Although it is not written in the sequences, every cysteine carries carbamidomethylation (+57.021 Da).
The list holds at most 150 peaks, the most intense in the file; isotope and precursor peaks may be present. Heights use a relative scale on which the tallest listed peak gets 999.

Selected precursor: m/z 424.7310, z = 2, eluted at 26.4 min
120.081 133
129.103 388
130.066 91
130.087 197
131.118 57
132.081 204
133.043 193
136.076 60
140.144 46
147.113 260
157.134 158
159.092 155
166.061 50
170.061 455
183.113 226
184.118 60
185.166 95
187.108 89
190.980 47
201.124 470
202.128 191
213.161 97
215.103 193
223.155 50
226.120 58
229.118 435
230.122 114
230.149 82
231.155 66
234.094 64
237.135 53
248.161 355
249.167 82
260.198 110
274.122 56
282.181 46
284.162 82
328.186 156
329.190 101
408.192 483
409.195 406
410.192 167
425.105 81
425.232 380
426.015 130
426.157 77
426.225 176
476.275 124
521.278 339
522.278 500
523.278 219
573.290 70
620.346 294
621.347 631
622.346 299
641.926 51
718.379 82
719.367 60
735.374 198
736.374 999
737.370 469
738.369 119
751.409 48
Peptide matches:
1) LDVLCTK (confidence 99%)
Modifications: only the fixed ones; Elemental formula: C36H65N9O12S; Calculated monoisotopic mass: 847.4473 Da; Share of listed intensity explained: 33%; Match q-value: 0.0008; Taxon: Homo sapiens; Measured neutral mass: 847.447 Da; Residues whose order the peaks leave open: none
Peaks accounted for: y1 +K = 147.113, y2 +T = 248.161, y3 +C = 408.192, y4 +L = 521.278, y5 +V = 620.346, y6 +D = 735.374, b2 +LD = 229.118, b3 +V = 328.186, y1-H2O = 129.103, y1-NH3 = 130.087, y2-H2O = 230.149, a2 = 201.124, imm(C(cam)) = 133.043, b2 M+1 = 230.122, y2 M+1 = 249.167

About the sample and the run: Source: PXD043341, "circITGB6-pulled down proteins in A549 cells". The sample was prepared from Homo sapiens. Conditions of this sample: strain: A549; material: cell lysate pull-down eluate. The digestion used trypsin. These are HCD spectra acquired on Q Exactive.